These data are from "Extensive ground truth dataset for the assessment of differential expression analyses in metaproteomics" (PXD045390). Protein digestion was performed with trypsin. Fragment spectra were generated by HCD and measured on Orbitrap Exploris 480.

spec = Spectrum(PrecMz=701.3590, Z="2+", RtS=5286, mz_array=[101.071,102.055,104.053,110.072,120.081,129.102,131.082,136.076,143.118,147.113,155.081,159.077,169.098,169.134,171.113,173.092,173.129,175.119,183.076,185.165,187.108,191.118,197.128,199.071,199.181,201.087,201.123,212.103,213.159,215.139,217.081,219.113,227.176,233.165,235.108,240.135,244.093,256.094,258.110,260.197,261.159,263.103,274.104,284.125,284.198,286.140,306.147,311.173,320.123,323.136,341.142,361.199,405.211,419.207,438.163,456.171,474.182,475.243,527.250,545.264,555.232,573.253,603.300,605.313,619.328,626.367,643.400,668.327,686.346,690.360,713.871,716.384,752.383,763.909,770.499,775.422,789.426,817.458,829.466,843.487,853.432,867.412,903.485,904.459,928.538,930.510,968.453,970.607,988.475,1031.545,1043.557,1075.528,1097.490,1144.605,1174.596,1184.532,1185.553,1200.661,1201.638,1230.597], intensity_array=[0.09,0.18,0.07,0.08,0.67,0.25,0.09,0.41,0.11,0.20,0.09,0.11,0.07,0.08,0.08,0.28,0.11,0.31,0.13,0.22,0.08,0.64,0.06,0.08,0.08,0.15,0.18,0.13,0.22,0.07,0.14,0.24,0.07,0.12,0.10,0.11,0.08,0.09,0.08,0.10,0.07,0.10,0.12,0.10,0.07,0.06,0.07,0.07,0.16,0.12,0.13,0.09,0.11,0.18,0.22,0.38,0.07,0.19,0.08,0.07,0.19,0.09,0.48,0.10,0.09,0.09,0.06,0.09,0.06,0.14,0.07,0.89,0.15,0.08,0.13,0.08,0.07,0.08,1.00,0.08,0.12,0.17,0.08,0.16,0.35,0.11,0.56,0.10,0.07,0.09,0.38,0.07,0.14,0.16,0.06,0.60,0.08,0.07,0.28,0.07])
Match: EAGTDVIIQNWR
Reliability: 0.99
Chemical formula: C61H96N18O20 | Monoisotopic mass: 1400.7048 Da | Matched intensity: 36% | Bonds covered: 10 of 11 | Source protein: Conserved hypothetical exported protein (RL4103, Q1MBU1) | Position in protein: 233-244 | Measured neutral mass: 1400.703 Da | Order not fixed by the main ion series: E1-A2
Annotation:
y6 829.466
y5 716.384
y4 603.300
y8 1043.557
b5-H2O 456.171
y7 928.538
y1 175.119
a2 173.092
y10 1201.638
y3 475.243
a1 102.055
y9 1144.605
b2 201.087
b4-H2O 341.142
b2-H2O 183.076
GTD internal 274.104
b7-H2O 668.327
y2 361.199
b6 573.253
immonium Q 101.071
GTD-H2O internal 256.094
b3 258.110
b5 474.182
Likely interfering peptide: AFSETDFTEDLK [z=2] - y1 147.113, b2 219.113, y2 260.197, b3 306.147, y5 605.313, y6 752.383, y7 867.412, y8 968.453, y10 1184.532